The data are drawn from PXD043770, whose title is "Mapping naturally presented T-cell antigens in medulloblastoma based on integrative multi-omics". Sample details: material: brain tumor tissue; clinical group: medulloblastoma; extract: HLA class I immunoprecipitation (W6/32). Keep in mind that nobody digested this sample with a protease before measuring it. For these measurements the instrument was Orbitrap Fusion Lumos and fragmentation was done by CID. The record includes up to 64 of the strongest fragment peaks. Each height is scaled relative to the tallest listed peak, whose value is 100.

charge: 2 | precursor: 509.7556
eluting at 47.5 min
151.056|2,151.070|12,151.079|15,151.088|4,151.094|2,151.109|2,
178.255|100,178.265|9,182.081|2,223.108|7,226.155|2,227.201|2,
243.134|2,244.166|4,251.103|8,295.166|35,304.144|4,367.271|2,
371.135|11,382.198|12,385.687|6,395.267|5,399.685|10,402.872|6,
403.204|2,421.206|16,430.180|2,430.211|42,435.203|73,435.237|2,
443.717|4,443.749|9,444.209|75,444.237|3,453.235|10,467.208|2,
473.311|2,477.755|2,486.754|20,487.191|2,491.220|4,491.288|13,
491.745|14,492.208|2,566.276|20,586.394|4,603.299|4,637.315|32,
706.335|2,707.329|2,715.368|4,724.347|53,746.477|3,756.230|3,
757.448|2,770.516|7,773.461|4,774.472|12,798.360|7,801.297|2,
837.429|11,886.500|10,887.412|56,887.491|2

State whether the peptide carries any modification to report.
Yes, the peptide is modified: oxidation on M1.

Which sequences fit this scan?
M[+15.9949]RYVASYL
Probability: 0.99

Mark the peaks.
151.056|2 unknown,151.070|12 unknown,151.079|15 unknown,151.088|4 unknown,151.094|2 unknown,151.109|2 unknown,
178.255|100 unknown,178.265|9 unknown,182.081|2 unknown,223.108|7 int(SY-CO),226.155|2 unknown,227.201|2 unknown,
243.134|2 unknown,244.166|4 unknown,251.103|8 int(SY),295.166|35 y2,304.144|4 b2,367.271|2 unknown,
371.135|11 unknown,382.198|12 y3,385.687|6 unknown,395.267|5 unknown,399.685|10 unknown,402.872|6 unknown,
403.204|2 unknown,421.206|16 int(YVAS),430.180|2 unknown,430.211|42 unknown,435.203|73 b7-H2O 2+,435.237|2 unknown,
443.717|4 unknown,443.749|9 unknown,444.209|75 b7 2+,444.237|3 unknown,453.235|10 y4,467.208|2 b3,
473.311|2 unknown,477.755|2 prec-CH4SO 2+,486.754|20 unknown,487.191|2 unknown,491.220|4 unknown,491.288|13 unknown,
491.745|14 unknown,492.208|2 unknown,566.276|20 b4,586.394|4 unknown,603.299|4 unknown,637.315|32 b5,
706.335|2 b6-H2O,707.329|2 unknown,715.368|4 y6,724.347|53 b6,746.477|3 unknown,756.230|3 unknown,
757.448|2 unknown,770.516|7 unknown,773.461|4 unknown,774.472|12 unknown,798.360|7 unknown,801.297|2 unknown,
837.429|11 unknown,886.500|10 unknown,887.412|56 b7,887.491|2 unknown

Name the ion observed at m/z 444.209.
The peak at m/z 444.209 belongs to b7 2+, i.e. the first 7 residues (MRYVASY), charge 2+.